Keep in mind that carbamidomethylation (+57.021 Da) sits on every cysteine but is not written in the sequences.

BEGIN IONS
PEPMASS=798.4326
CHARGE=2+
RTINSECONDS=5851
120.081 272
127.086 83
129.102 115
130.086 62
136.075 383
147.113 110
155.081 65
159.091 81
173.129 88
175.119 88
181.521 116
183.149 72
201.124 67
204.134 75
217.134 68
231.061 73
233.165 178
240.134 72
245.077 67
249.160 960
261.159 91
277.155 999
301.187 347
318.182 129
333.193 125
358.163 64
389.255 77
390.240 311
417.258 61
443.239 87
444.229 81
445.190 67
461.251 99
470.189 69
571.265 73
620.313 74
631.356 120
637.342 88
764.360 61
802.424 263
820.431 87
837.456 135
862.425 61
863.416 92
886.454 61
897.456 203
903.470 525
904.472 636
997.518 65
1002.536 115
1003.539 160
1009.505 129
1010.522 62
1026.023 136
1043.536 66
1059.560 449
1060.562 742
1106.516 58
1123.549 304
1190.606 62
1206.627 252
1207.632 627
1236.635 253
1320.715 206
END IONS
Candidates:
1. LYLFGVTGNGLQWK, high
Error: -0.1 ppm | Matched intensity: 50% | Bonds covered: 10 of 13 | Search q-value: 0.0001 | Source protein: PsbP domain-containing protein 4 (KIW84_052493, A0A9D4WMT5) | Residues: 240-253 | Species: Pisum sativum | Measured neutral mass: 1594.851 Da | Residues whose order the peaks leave open: L1-Y2, G8-N9, G10-L11
Identified fragments:
| m/z | ion |
|---|---|
| 147.11 | y1 |
| 333.19 | y2 |
| 461.25 | y3 |
| 631.36 | y5 |
| 802.42 | y7 |
| 903.47 | y8 |
| 1002.54 | y9 |
| 1059.56 | y10 |
| 1206.63 | y11 |
| 277.16 | b2 |
| 390.24 | b3 |
| 129.10 | y1-H2O |
| 130.09 | y1-NH3 |
| 443.24 | y3-H2O |
| 444.23 | y3-NH3 |
| 249.16 | a2 |
| 173.13 | int VT-CO |
| 201.12 | int VT |
| 233.17 | int LF-CO |
| 261.16 | int LF |
| 318.18 | int LFG |
| 120.08 | imm. F |
| 136.08 | imm. Y |
| 159.09 | imm. W |

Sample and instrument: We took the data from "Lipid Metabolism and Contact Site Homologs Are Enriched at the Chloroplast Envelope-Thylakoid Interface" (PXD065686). The material is from Lathyrus oleraceus. Recorded for this sample: material: chloroplast membrane fraction; extract: sucrose gradient membrane fraction, in-gel tryptic digest. The enzyme used for digestion was trypsin. Spectra from Orbitrap Eclipse.